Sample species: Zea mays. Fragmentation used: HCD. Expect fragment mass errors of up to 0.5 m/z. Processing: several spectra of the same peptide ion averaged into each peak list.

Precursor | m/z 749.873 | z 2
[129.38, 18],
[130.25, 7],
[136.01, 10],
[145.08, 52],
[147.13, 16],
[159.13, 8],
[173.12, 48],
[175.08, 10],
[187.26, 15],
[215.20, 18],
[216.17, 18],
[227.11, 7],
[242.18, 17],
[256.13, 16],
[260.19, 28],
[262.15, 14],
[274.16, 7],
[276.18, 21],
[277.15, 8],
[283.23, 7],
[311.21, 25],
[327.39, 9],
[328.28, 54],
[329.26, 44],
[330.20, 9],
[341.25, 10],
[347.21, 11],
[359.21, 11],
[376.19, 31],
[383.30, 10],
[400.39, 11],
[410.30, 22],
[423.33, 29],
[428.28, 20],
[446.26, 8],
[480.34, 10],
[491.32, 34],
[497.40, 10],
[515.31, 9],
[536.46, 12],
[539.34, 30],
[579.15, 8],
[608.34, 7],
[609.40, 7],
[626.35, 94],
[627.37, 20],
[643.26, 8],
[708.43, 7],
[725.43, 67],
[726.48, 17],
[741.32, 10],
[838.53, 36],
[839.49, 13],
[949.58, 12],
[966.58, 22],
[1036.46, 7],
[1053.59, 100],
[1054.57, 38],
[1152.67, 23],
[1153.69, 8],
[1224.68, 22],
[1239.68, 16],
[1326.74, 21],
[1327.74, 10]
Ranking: {"TASSVSQIVSYNDK": "confident, 99%"}
Formula: C63H103N17O25; Calculated mass: 1497.7311 Da
Peak assignments:
  136.01 imm. Y
  145.08 a2
  147.13 y1
  173.12 b2
  242.18 b3-H2O
  260.19 b3
  262.15 y2
  347.21 b4
  359.21 y3-NH3
  376.19 y3
  428.28 b5-H2O
  446.26 b5
  515.31 b6-H2O
  539.34 y4
  608.34 y5-H2O
  609.40 y5-NH3
  626.35 y5
  627.37 y5 isotope
  643.26 b7-H2O
  708.43 y6-NH3
  725.43 y6
  726.48 y6 isotope
  838.53 y7
  839.49 y7 isotope
  949.58 y8-NH3
  966.58 y8
  1036.46 y9-NH3
  1053.59 y9
  1054.57 y9 isotope
  1152.67 y10
  1153.69 y10 isotope
  1239.68 y11
  1326.74 y12
  1327.74 y12 isotope